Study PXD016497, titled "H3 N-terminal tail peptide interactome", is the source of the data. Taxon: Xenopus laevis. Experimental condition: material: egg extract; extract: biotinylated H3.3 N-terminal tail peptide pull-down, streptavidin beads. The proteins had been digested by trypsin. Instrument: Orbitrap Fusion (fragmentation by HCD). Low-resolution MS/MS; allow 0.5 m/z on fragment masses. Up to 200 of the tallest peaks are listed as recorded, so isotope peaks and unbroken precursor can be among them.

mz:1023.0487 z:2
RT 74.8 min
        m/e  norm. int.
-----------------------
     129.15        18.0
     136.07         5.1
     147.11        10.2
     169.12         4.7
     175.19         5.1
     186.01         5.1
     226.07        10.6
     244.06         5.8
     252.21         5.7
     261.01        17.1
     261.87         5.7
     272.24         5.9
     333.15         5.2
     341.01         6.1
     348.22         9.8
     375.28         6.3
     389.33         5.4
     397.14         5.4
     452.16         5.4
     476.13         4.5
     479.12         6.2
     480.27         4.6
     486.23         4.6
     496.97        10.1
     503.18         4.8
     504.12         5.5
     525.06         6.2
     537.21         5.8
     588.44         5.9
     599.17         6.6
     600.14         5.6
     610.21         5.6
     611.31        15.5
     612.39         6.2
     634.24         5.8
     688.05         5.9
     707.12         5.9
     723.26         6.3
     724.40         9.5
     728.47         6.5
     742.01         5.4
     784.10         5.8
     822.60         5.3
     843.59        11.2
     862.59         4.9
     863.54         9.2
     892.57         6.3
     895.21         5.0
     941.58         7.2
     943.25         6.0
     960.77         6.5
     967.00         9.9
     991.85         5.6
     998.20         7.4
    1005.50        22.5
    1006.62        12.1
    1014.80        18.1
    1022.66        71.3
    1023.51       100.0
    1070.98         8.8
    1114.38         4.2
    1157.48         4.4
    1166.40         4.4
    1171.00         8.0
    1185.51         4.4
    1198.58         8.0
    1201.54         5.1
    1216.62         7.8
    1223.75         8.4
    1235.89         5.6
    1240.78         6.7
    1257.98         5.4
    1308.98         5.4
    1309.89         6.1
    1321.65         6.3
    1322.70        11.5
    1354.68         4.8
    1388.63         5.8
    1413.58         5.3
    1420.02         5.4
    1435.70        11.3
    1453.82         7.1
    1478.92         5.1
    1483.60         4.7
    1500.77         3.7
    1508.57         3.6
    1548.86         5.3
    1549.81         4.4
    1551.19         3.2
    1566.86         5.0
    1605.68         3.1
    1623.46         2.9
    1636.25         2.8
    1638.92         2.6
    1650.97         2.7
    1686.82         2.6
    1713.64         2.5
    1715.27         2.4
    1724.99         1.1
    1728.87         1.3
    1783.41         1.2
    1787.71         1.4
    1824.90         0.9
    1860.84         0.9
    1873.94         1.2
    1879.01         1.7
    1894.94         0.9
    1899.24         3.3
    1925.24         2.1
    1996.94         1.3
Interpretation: FLVHNIKELEVLMMSNK
Confidence: secure, 99%
Calculated mass: 2044.0849 Da | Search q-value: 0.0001 | Measured neutral mass: 2044.083 Da | Order not fixed by the main ion series: F1-V3, K7-L9, S15-N16
Assigned peaks:
- 129.15: y1-H2O
- 147.11: y1
- 261.01: y2 or b2
- 348.22: y3
- 476.13: y8(2+)
- 479.12: y4
- 496.97: b4
- 610.21: y5
- 611.31: b5
- 612.39: b5 isotope
- 723.26: y6
- 724.40: b6
- 784.10: b13(2+)
- 822.60: y7
- 843.59: y14(2+)
- 1223.75: b10
- 1321.65: y11
- 1322.70: b11
- 1435.70: b12
- 1566.86: b13